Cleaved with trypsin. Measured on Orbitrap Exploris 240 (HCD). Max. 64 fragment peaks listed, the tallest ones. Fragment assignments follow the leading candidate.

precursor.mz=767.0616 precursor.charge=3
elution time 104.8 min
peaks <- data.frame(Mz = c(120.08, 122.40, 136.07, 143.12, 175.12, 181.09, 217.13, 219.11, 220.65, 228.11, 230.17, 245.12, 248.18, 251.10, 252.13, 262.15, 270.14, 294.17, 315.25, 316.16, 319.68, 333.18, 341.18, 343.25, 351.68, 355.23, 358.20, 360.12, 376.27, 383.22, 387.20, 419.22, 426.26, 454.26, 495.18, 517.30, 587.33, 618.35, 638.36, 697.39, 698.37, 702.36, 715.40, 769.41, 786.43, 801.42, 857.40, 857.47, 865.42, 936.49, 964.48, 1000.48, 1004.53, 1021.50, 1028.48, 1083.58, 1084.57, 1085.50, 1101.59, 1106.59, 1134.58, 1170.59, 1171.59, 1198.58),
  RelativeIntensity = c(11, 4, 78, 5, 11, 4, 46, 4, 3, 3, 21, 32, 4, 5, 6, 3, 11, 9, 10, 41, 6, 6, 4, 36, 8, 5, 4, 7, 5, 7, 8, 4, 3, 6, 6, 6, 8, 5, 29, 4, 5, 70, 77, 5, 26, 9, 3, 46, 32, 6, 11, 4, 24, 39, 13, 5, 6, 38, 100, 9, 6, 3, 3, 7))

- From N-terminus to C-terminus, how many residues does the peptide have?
  It contains 19 residues.

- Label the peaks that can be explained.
  175.12 -> y1 | 262.15 -> y2 | 333.18 -> y3 | 517.30 -> y5 | 618.35 -> y6 | 715.40 -> y7 | 358.20 -> y7²⁺ | 786.43 -> y8 | 857.47 -> y9 | 1004.53 -> y10 | 1101.59 -> y11 | 343.25 -> b1 | 587.33 -> b3 | 702.36 -> b4 | 865.42 -> b5 | 1028.48 -> b6 | 1085.50 -> b7 | 1198.58 -> b8 | 697.39 -> y7-H2O | 698.37 -> y7-NH3 | 769.41 -> y8-NH3 | 1083.58 -> y11-H2O | 638.36 -> b4-CH4SO | 801.42 -> b5-CH4SO | 964.48 -> b6-CH4SO | 1021.50 -> b7-CH4SO | 1134.58 -> b8-CH4SO | 315.25 -> a1 | 1000.48 -> a6 | 1170.59 -> a8 | 217.13 -> int. PF-CO | 219.11 -> int. FA | 245.12 -> int. PF | 252.13 -> int. APT-H2O | 270.14 -> int. APT | 316.16 -> int. PFA | 341.18 -> int. AAPT | 360.12 -> int. PM(ox)D | 383.22 -> int. PTAL | 387.20 -> int. PFAA | 454.26 -> int. PTALA | 120.08 -> immonium F | 136.07 -> immonium Y | 230.17 -> intact tag | 1171.59 -> a8 iso1

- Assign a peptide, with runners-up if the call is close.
  (tmt)-LPM(ox)DYYGIPFAAPTALASR, probability 99%

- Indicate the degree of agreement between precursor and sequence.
  Error in ppm: -12.7 (calculated m/z 767.0713).

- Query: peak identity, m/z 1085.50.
  The ion observed at m/z 1085.50 is b7. It represents the first 7 residues (LPMDYYG), charge 1+.

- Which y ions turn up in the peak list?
  y1, y2, y3, y5, y6, y7, y8, y9, y10 and y11.